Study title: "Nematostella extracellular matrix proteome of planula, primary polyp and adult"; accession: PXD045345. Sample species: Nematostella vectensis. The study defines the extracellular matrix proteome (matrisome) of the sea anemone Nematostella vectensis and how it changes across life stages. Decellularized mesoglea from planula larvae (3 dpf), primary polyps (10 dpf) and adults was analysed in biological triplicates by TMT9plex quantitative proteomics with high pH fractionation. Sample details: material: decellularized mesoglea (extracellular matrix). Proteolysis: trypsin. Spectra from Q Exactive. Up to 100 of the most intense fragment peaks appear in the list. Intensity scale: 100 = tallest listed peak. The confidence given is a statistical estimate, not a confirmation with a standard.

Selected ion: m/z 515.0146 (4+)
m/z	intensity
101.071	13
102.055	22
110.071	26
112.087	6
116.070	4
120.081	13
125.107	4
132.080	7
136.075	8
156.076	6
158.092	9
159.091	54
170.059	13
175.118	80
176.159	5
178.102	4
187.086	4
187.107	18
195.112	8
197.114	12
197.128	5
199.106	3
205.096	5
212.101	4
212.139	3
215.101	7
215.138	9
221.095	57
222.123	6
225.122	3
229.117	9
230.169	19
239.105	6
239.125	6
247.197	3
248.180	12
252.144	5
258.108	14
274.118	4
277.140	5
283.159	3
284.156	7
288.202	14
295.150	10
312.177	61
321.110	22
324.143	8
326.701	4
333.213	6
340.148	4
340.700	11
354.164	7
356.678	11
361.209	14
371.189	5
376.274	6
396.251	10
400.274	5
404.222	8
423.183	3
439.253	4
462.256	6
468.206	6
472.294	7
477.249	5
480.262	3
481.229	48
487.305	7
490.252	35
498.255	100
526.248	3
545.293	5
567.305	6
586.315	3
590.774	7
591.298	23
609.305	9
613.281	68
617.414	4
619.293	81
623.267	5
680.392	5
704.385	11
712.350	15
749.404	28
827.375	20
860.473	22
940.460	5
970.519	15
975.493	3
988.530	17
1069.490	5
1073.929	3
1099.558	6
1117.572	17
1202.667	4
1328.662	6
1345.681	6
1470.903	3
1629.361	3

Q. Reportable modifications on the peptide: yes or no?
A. Yes. Mods: a TMT 6/10/11-plex tag on K5.

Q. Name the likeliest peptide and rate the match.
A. MEELK(tmt)QELDVDWHR, 99%

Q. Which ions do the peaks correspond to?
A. 101.071 imm Q; 102.055 imm E; 110.071 imm H; 112.087 imm R-NH3; 158.092 y1-NH3; 159.091 imm W; 175.118 y1; 187.107 internal DV-CO; 205.096 y4³⁺; 215.101 internal DV; 229.117 internal LD; 230.169 intact tag; 258.108 internal QE; 295.150 y2-NH3; 312.177 y2; 324.143 internal WH; 356.678 y5²⁺; 371.189 internal QEL; 481.229 y3-NH3; 498.255 y3; 526.248 y8-H2O²⁺; 590.774 y9-NH3²⁺; 613.281 y4; 712.350 y5; 827.375 y6; 860.473 b5; 940.460 y7; 970.519 b6-H2O; 988.530 b6; 1099.558 b7-H2O; 1117.572 b7; 1328.662 b9-NH3; 1345.681 b9

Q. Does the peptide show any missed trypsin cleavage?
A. 1 missed: after K5.

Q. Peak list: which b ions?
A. b5, b6, b7 and b9.